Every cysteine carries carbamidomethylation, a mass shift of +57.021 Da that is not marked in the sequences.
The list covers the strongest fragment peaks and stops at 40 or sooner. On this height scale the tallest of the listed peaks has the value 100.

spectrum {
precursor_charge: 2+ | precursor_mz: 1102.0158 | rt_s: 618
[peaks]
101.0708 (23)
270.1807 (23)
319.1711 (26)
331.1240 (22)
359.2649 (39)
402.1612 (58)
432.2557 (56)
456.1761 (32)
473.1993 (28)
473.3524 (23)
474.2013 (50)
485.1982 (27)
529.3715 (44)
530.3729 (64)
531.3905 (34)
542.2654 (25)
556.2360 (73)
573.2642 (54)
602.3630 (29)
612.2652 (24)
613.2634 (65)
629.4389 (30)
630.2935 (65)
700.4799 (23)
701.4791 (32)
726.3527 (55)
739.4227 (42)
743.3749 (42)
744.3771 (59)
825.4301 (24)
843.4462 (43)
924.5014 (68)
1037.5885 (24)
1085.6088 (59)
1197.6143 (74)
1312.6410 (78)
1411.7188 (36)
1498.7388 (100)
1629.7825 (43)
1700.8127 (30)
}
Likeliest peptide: DSQATAMSVDCLGQHAVLSGR
Assignment confidence: 0.99
Modifications: only the fixed ones | Formula: C88H147N29O33S2 | Theoretical neutral mass: 2202.0158 Da | Error: +0.6 ppm | Share of listed intensity explained: 46% | Backbone bonds with an ion: 14 of 20 | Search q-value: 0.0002 | Precursor neutral mass: 2202.017 Da
Fragment assignments: 1498.7388 (y14), 1312.6410 (y12), 1197.6143 (y11), 556.2360 (b6-H2O), 924.5014 (y9), 402.1612 (b4), 432.2557 (y4), 1629.7825 (y15), 739.4227 (y7), 1411.7188 (y13), 1700.8127 (y16), 602.3630 (y6), 485.1982 (b5-H2O), 319.1711 (y3), 1037.5885 (y10), 101.0708 (imm. Q), 331.1240 (b3)

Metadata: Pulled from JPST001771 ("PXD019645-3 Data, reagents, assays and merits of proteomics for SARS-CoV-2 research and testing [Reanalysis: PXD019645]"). Sample details: material: cells. The digesting enzyme was trypsin. These spectra were measured on Orbitrap Fusion Lumos.